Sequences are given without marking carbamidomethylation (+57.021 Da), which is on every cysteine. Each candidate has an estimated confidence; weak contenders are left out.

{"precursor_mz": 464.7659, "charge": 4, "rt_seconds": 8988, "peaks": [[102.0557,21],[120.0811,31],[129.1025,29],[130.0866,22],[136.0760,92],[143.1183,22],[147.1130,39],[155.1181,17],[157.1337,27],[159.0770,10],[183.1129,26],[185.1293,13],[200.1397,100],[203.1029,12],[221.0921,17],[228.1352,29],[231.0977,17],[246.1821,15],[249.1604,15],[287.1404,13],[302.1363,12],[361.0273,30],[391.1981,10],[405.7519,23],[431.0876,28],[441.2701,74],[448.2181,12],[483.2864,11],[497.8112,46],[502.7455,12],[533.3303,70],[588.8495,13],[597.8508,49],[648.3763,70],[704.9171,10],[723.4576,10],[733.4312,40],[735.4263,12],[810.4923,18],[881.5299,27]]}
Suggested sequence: NLYGLTEAIASHRALVK
Conf.: almost certain, 99%
PTMs: none | Molecular formula: C83H138N24O24 | Calculated monoisotopic mass: 1855.0316 Da | Error: +1.6 ppm | Protein match: Lysosomal alpha-glucosidase (GAA, P10253) | Location: 573-589 | Species: Homo sapiens | Neutral mass: 1855.034 Da | Stretches of unproven order: N1-L2, H12-L15
Peak assignments: {"102.0557": "immonium E", "129.1025": "y(1)-18", "130.0866": "y(1)-17", "136.0760": "immonium Y", "147.1130": "y(1)", "157.1337": "int. AI-28", "159.0770": "int. AS", "185.1293": "int. AI", "200.1397": "a(2)", "203.1029": "int. TE-28", "221.0921": "int. YG", "228.1352": "b(2)", "231.0977": "int. TE", "246.1821": "y(2)", "302.1363": "int. TEA", "391.1981": "b(3)", "405.7519": "y(7)^2", "441.2701": "y(8)^2", "448.2181": "b(4)", "497.8112": "y(9)^2", "533.3303": "y(10)^2", "588.8495": "y(11)-18^2", "597.8508": "y(11)^2", "648.3763": "y(12)^2", "704.9171": "y(13)^2", "723.4576": "y(6)", "733.4312": "y(14)^2", "810.4923": "y(7)", "881.5299": "y(8)"}

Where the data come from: Sample source (organism): Homo sapiens. Conditions of this sample: method: Q Exactive, LC-MS/MS. Which fragmentation method? HCD.